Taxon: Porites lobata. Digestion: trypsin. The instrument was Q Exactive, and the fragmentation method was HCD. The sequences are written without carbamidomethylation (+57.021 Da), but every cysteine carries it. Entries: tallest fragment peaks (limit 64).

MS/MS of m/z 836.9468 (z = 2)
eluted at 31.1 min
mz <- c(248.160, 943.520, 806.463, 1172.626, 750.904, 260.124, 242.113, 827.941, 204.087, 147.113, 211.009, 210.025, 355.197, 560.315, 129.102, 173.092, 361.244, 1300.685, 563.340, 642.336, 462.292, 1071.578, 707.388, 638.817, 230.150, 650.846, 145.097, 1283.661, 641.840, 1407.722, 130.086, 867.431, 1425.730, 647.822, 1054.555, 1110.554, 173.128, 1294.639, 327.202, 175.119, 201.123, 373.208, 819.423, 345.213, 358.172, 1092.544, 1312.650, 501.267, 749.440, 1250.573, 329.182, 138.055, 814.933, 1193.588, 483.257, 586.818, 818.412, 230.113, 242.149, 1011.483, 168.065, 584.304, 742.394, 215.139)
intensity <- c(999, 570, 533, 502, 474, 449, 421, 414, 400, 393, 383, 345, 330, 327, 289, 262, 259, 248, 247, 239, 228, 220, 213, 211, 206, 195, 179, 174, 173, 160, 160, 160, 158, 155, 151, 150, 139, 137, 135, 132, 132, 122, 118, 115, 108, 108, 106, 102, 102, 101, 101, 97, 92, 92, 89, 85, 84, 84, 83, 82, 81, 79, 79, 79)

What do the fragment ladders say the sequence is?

Precursor neutral mass is 1671.879 Da (m/z 836.9468, charge state 2+).

y series, C-terminal end first, starting from the mass of water plus a proton (19.018):
y1 147.113: +128.095 = K
y2 248.160: +101.047 = T
y3 361.244: +113.084 = L/I
y4 462.292: +101.048 = T
y5 563.340: +101.048 = T
y7 749.440: +186.100 = maybe S + V; order not shown
y8 806.463: +57.023 = G
y9 943.520: +137.057 = H
y10 1071.578: +128.058 = Q
y11 1172.626: +101.048 = T
y12 1300.685: +128.059 = Q
From the last y ion to the intact peptide (MH+): 372.20 = an open gap

For the b series, read from the N-terminus and start from a proton (1.007):
b2 173.092: +172.085 = maybe A + T; order not shown
b3 260.124: +87.032 = S
b4 373.208: +113.084 = L/I
b5 501.267: +128.059 = Q
b ion 867.431: +366.164 = an open gap
b ion 1011.483: +144.052 = maybe G + S; order not shown
b ion 1110.554: +99.071 = V
b ion 1312.650: +202.096 = maybe A + M, or T + T; order not shown
b ion 1425.730: +113.080 = L/I
Step from the last b ion to MH+ less water: 229.15 = maybe K + T; order not shown

Given the precursor mass, the b ion at 1011.483 and the y ion at 749.440 break bonds that are 87.03 apart: S

These singly charged ions give only part of the sequence: <gap 172.085>SLQTQHGSVTTLTK. Mass does not tell L from I, so L stands for either.

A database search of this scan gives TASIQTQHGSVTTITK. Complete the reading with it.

172.085 Da is TA, whose residues add up to 172.085.
Total: 1671.879 Da calculated, 1671.879 Da from the precursor.

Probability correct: 99%
Assignments:
  129.10 y1-H2O
  130.09 y1-NH3
  145.10 a2
  147.11 y1
  173.09 b2
  173.13 int SI-CO
  201.12 int SI
  215.14 int TI
  230.11 int QT
  230.15 y2-H2O
  242.11 b3-H2O
  242.15 int IQ
  248.16 y2
  260.12 b3
  329.18 int SIQ
  345.21 a4
  355.20 b4-H2O
  358.17 int QTQ
  361.24 y3
  373.21 b4
  462.29 y4
  483.26 b5-H2O
  501.27 b5
  563.34 y5
  584.30 b6-H2O
  586.82 y11^2
  641.84 y12-H2O^2
  642.34 y12-NH3^2
  647.82 b13-H2O^2
  650.85 y12^2
  707.39 y13^2
  742.39 y14-NH3^2
  749.44 y7
  750.90 y14^2
  806.46 y8
  827.94 parent-H2O^2
  867.43 b8
  943.52 y9
  1011.48 b10
  1054.56 y10-NH3
  1071.58 y10
  1092.54 b11-H2O
  1110.55 b11
  1172.63 y11
  1193.59 b12-H2O
  1283.66 y12-NH3
  1294.64 b13-H2O
  1300.69 y12
  1312.65 b13
  1407.72 b14-H2O
  1425.73 b14